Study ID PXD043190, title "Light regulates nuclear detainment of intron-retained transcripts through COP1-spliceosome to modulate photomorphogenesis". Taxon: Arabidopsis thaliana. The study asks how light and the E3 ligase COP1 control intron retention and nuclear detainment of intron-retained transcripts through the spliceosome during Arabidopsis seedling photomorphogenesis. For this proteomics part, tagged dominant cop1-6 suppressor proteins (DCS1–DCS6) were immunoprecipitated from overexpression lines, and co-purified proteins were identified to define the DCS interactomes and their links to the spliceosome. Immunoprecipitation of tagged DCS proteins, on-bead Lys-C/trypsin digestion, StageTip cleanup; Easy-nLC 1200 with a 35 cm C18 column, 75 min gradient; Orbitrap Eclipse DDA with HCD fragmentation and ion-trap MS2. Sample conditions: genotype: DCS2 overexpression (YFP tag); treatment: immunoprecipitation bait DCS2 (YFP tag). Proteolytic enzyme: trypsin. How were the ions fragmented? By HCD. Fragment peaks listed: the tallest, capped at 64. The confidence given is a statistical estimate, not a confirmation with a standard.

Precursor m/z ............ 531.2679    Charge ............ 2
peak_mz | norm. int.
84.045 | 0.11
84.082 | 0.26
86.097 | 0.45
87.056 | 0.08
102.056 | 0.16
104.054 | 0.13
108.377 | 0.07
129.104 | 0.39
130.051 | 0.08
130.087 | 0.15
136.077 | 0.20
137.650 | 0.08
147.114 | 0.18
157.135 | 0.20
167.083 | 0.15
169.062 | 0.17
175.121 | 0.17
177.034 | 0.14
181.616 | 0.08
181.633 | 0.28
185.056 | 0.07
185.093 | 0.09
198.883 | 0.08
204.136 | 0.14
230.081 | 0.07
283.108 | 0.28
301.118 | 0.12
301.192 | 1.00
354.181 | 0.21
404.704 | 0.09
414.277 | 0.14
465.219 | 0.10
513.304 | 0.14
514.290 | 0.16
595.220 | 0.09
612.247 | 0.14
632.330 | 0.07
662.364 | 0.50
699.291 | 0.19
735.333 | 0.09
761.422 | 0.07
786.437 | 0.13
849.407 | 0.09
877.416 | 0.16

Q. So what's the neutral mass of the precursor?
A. The neutral mass is 1060.521 Da, from (m/z − 1.00728) × 2.

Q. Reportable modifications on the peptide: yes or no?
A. Yep: oxidation on M6.

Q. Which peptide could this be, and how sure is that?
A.
1) EGNVTM(ox)IPGK (confident, 99%)

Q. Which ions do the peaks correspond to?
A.
84.045 → immonium E-H2O
84.082 → immonium K-NH3
86.097 → immonium L/I
87.056 → immonium N
102.056 → a1
104.054 → immonium M
129.104 → y1-H2O
130.087 → y1-NH3
147.114 → y1
169.062 → b2-H2O
204.136 → y2
283.108 → b3-H2O
301.118 → b3
301.192 → y3
414.277 → y4
662.364 → y6

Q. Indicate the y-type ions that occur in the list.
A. y1, y2, y3, y4 and y6.